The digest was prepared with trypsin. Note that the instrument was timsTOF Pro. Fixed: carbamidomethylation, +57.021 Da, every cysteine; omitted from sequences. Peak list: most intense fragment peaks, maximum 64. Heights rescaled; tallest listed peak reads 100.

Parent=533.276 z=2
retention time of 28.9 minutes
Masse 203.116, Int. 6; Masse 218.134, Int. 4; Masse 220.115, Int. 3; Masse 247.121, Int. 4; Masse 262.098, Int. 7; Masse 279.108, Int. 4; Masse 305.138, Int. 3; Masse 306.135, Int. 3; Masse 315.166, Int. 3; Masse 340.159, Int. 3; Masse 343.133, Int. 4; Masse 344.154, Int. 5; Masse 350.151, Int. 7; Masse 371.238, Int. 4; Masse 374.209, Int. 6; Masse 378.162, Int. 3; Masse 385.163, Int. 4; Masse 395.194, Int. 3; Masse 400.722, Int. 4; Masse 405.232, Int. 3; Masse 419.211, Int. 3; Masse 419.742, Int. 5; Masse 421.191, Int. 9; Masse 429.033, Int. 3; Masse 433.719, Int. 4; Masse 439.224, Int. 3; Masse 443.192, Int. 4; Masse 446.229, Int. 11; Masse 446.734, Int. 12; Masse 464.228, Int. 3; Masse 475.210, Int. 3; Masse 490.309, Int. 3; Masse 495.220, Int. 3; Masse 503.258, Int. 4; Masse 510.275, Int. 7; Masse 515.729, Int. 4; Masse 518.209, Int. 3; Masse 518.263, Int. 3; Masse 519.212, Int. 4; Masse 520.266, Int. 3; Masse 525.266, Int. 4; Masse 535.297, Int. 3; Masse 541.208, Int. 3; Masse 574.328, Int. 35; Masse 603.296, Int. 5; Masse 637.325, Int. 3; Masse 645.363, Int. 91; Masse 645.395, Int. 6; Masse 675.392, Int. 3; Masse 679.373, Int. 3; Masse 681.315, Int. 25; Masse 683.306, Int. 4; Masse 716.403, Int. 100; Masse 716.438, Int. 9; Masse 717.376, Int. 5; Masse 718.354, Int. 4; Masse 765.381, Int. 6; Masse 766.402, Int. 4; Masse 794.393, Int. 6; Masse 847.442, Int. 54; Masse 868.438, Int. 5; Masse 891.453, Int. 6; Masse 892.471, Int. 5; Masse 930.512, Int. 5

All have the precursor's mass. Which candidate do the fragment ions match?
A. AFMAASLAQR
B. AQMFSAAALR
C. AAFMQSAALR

Chosen: A (AFMAASLAQR).

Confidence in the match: near certain, 99%
Interpreted peaks: [(350.15, "b3"), (374.21, "y3"), (421.19, "b4"), (574.33, "y5"), (645.36, "y6"), (716.40, "y7"), (847.44, "y8")]